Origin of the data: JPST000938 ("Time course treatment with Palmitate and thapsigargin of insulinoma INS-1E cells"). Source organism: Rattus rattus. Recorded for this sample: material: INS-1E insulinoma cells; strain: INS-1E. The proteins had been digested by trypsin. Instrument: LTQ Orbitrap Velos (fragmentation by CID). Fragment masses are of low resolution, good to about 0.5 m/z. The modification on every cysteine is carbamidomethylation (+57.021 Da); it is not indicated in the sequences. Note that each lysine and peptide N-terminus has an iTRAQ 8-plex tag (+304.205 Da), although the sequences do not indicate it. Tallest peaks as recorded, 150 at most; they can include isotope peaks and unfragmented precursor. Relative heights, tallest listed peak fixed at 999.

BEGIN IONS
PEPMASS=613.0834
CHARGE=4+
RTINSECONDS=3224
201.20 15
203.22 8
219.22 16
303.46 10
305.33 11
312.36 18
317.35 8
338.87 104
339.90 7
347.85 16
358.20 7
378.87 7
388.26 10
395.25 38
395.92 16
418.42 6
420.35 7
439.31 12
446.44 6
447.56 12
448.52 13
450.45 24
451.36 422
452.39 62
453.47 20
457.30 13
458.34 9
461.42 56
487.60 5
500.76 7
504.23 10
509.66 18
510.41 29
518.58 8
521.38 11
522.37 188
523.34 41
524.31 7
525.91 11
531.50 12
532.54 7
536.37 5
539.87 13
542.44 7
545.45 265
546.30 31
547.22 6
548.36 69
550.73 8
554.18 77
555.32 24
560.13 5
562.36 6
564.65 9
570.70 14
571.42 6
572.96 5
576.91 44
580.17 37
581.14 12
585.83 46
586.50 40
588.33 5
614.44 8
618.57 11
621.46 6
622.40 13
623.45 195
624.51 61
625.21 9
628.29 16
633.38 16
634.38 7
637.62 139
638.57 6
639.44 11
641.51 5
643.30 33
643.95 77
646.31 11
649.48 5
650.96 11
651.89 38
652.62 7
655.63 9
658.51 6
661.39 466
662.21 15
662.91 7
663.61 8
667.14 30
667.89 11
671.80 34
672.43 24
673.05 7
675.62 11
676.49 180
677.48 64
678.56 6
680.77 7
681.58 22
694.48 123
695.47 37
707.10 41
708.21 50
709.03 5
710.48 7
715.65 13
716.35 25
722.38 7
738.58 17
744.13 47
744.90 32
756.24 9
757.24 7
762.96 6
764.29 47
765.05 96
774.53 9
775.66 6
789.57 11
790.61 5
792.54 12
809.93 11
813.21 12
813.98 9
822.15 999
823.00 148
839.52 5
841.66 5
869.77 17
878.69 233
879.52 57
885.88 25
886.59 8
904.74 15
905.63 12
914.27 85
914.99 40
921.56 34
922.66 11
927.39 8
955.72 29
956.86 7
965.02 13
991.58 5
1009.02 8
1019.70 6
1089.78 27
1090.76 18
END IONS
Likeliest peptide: RSEPFPAPPEDDIATAK
Match confidence: 99%
Lower-ranked matches: n/a
Formula: C95[13C]14H173N27[15N]2O34
Calculated monoisotopic mass: 2448.3110 Da
Precursor mass error: -2.7 ppm
Matched intensity: 53%
Cleavages seen: 10 of 16
From protein: Katanin p80 WD40 repeat-containing subunit B1 (Katnb1, A0A0G2JX20)
Observed mass: 2448.304 Da
Peak annotations:
- 451.36: y1
- 522.37: y2
- 623.45: y3
- 694.48: y4
- 716.35: y11++
- 765.05: y12++
- 548.36: b2
- 921.56: b5
- 1089.78: b7
- 545.45: b7++
- 707.10: b10++
- 822.15: b12++
- 878.69: b13++
- 914.27: b14++
- 676.49: y4-H2O
- 452.39: y1 13C
- 523.34: y2 13C
- 624.51: y3 13C
- 695.47: y4 13C
- 922.66: b5 13C
- 1090.76: b7 13C